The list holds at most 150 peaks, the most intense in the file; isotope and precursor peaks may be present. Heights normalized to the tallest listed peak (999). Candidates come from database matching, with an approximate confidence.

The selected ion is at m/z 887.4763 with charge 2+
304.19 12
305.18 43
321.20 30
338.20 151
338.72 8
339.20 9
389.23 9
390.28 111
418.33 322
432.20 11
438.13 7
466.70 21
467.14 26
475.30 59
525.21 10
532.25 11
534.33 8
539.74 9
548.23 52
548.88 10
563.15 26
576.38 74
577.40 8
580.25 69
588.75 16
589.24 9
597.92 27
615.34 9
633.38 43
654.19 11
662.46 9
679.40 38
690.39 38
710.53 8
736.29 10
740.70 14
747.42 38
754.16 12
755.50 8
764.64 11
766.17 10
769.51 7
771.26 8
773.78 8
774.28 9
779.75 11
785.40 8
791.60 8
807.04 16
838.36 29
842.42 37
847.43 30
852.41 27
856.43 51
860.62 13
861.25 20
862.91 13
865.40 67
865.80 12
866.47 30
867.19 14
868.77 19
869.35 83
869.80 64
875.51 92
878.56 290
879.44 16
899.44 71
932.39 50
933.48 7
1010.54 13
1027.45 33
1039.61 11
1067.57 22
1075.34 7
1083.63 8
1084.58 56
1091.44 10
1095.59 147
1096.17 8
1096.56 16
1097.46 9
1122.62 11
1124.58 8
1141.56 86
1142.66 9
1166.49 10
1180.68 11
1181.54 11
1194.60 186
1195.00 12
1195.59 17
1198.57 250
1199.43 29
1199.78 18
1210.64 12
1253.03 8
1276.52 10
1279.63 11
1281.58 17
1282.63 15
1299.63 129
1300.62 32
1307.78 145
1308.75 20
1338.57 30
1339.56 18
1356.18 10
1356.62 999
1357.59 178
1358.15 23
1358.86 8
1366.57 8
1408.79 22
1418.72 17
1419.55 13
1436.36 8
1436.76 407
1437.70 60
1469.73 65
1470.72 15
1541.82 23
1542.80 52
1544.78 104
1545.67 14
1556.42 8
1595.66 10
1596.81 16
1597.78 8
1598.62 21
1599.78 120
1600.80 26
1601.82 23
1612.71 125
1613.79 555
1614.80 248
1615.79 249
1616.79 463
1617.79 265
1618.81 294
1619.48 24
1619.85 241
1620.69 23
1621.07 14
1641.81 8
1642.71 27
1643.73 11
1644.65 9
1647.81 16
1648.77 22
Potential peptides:
- [+304.2071]-IGTGGGQGYVLEYR - 99%
PTMs: a TMTpro tag on the N-terminus | Calculated mass: 1772.9382 Da | Error: -0.1 ppm | Bonds covered: 13 of 13 | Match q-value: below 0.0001 | Source protein: 3-isopropylmalate dehydratase large subunit (leuC, A0A291QGR0) | Organism: Streptomyces formicae | Residues the ladder does not order: none
Identified fragments: y2-NH3 (321.20); y2 (338.20); a1 (390.28); b1 (418.33); y3 (467.14); b2 (475.30); b3 (576.38); b3 M+1 (577.40); y4 (580.25); b4 (633.38); y5 (679.40); b5 (690.39); b6 (747.42); y6 (842.42); b7 (875.51); p-H2O++ (878.56); y7 (899.44); b8 (932.39); b8 M+1 (933.48); y8 (1027.45); y9 (1084.58); b9 (1095.59); y10 (1141.56); y10 M+1 (1142.66); b10 (1194.60); y11 (1198.57); y11 M+1 (1199.43); y12 (1299.63); y12 M+1 (1300.62); b11 (1307.78); b11 M+1 (1308.75); y13-H2O (1338.57); y13-H2O M+1 (1339.56); y13 (1356.62); y13 M+1 (1357.59); a12 (1408.79); b12 (1436.76); b12 M+1 (1437.70); b13 (1599.78); b13 M+1 (1600.80)

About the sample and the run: The biological material was derived from Streptomyces formicae. Sample conditions: material: whole-cell biomass; medium: SFM agar; time: 5 days growth. enzyme=trypsin. MS instrument: Orbitrap Eclipse | fragmentation: CID. Expect fragment mass errors of up to 0.5 m/z.